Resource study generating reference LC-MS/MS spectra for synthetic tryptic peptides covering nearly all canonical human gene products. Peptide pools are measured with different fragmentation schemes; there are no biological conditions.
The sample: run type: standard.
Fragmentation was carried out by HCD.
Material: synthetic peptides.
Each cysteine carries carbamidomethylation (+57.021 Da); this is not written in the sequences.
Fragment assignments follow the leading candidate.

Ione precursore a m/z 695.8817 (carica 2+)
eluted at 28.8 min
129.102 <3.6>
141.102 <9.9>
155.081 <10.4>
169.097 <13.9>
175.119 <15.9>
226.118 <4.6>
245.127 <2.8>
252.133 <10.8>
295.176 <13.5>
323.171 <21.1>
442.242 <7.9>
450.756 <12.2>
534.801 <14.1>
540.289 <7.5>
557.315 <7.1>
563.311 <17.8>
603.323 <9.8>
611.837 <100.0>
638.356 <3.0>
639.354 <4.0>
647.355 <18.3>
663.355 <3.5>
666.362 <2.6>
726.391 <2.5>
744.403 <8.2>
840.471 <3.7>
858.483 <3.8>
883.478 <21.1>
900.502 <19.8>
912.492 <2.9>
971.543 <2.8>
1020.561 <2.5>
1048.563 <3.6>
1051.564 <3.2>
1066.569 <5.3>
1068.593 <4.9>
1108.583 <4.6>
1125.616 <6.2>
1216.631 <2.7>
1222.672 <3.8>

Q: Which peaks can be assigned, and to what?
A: y1 +R 175.119 | y4 +PRE 557.315 | y7 +PFV 900.502 | y7^2+ 450.756 | y8 +A 971.543 | y9 +P 1068.593 | y9^2+ 534.801 | y10 +G 1125.616 | y10^2+ 563.311 | y11 +P 1222.672 | y11^2+ 611.837 | y12^2+ +A 647.355 | b2 +PA 169.097 | b4 +PG 323.171 | y4-NH3 540.289 | y5-NH3 639.354 | y7-NH3 883.478 | y7-NH3^2+ 442.242 | y9-NH3 1051.564 | y10-NH3 1108.583 | y11-NH3^2+ 603.323 | y12-H2O^2+ 638.356 | a2 141.102 | a4 295.176 | int(PG) 155.081 | int(APG) 226.118 | int(PF) 245.127 | int(PGP) 252.133 | int(PFVPRE) 726.391

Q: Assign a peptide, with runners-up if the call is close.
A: PAPGPAPFVPRER, probability 99%

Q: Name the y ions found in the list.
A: y1, y4, y7, y8, y9, y10, y11 and y12.

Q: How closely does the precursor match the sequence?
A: Theoretical m/z = 695.8831, thus error = -2.1 ppm.